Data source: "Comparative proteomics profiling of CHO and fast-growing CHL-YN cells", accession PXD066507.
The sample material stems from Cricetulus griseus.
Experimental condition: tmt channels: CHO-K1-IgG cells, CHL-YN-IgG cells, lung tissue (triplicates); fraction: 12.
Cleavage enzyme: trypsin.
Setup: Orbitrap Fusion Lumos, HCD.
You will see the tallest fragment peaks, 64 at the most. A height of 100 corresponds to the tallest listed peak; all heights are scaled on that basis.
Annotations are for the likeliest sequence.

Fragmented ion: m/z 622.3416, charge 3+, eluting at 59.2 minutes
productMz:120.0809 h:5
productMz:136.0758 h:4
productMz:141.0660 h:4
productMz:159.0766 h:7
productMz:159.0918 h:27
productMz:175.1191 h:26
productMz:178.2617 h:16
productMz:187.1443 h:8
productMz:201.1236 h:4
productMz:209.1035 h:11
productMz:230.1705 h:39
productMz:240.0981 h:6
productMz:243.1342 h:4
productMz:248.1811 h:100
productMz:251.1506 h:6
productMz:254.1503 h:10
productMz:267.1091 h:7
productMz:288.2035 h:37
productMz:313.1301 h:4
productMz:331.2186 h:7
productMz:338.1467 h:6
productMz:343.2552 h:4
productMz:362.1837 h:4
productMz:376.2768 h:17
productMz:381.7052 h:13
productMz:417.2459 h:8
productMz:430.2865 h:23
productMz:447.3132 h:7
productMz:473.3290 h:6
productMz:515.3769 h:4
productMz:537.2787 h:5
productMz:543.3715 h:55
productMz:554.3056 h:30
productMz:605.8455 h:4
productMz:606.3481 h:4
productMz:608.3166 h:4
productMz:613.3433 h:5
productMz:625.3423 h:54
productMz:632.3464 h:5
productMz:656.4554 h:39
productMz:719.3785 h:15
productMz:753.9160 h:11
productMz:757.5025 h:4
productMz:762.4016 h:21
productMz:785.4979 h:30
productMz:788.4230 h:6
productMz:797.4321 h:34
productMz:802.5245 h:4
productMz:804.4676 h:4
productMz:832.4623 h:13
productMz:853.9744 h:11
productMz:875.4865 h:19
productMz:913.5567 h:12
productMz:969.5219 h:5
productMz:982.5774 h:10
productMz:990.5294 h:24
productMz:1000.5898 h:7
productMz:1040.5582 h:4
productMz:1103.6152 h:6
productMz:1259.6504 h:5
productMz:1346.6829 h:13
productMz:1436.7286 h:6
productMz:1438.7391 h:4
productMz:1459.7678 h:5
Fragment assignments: 175.1191 [y1] | 288.2035 [y2] | 417.2459 [y3] | 554.3056 [y4] | 625.3423 [y5] | 762.4016 [y6] | 381.7052 [y6++] | 990.5294 [b8] | 1103.6152 [b9] | 537.2787 [y4-NH3] | 608.3166 [y5-NH3] | 1259.6504 [y11-H2O] | 1346.6829 [y12-H2O] | 1459.7678 [y13-H2O] | 473.3290 [a3] | 338.1467 [internal-AHE] | 230.1705 [tag ion]
Assignment: (+229.16)-GTLSSLSDLHAHELR (almost certain, 99%)
Mods: a TMT 6/10/11-plex tag on the N-terminus; Precursor error: +1.3 ppm; Measured neutral mass: 1864.003 Da; Termini: one end was not made by the enzyme